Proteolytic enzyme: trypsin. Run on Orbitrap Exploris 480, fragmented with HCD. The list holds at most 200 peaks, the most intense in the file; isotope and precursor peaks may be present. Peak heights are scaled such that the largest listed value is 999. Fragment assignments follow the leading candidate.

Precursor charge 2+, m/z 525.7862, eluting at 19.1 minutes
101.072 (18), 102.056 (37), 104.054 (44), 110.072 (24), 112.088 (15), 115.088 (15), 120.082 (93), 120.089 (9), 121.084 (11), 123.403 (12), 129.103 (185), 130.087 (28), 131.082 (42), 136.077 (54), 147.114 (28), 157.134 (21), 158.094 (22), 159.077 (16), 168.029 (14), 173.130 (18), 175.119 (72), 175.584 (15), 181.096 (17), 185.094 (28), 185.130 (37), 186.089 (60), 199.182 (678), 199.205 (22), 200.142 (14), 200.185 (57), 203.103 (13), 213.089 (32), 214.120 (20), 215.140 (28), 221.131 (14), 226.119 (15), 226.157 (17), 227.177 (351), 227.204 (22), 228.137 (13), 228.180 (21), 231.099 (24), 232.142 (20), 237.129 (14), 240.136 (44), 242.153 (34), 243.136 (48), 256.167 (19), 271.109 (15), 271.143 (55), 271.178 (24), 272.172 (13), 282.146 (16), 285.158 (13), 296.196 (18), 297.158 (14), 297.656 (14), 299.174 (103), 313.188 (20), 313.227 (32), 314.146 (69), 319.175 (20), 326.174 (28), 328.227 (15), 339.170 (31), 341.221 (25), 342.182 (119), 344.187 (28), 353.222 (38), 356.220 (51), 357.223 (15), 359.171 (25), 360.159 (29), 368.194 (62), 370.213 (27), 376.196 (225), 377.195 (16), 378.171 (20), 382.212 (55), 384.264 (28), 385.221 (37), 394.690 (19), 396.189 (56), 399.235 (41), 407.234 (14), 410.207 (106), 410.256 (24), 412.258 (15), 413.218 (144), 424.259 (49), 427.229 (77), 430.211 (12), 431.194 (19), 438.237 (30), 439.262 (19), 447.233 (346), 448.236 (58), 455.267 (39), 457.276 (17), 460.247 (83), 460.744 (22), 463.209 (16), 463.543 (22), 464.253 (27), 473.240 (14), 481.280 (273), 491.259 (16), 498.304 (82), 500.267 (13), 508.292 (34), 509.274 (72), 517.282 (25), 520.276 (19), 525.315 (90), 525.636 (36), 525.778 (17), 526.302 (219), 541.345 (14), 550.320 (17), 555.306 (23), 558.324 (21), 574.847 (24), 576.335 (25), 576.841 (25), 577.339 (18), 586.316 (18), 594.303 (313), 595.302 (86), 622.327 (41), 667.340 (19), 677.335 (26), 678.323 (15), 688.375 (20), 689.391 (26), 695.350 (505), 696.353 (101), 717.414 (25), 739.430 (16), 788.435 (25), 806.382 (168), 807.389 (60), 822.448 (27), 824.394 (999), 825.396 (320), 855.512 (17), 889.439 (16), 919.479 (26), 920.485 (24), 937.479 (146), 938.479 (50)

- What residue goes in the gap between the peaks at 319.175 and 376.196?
  A gap of 57.021 fits glycine (G), residue mass 57.021.

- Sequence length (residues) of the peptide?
  10 residues in total.

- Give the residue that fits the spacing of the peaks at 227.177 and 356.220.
  The residue matching the gap of 129.043 is glutamate (E), residue mass 129.043.

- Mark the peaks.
  - y(1), 175.12
- y(2), 232.14
- y(3), 319.18
- y(4), 376.20
- y(5), 447.23
- y(6), 594.30
- y(7), 695.35
- y(8), 824.39
- y(9), 937.48
- b(2), 227.18
- b(3), 356.22
- y(1)-NH3, 158.09
- y(4)-NH3, 359.17
- y(5)-NH3, 430.21
- y(7)-H2O, 677.34
- y(7)-NH3, 678.32
- y(8)-H2O, 806.38
- b(4)-H2O, 439.26
- a(2), 199.18
- a(3), 328.23
- int(ET-CO), 203.10
- int(ET-H2O), 213.09
- int(LE-CO), 215.14
- int(ET), 231.10
- int(LE), 243.14
- int(ETF-H2O), 360.16
- int(ETF), 378.17
- imm E, 102.06
- imm R-NH3, 112.09
- imm F, 120.08
- imm F M+1, 121.08
- a(2) M+1, 200.19
- b(2) M+1, 228.18
- b(3) M+1, 357.22
- y(5) M+1, 448.24
- y(6) M+1, 595.30
- y(7) M+1, 696.35
- y(8)-H2O M+1, 807.39
- y(8) M+1, 825.40
- y(9) M+1, 938.48

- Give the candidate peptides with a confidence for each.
  LLETFAGSGR (confidence 99%)

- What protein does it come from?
  Ferric uptake regulator family (DEACI_0286, A0A8S0X303), residues 36 to 45.

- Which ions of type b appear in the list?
  b2 and b3.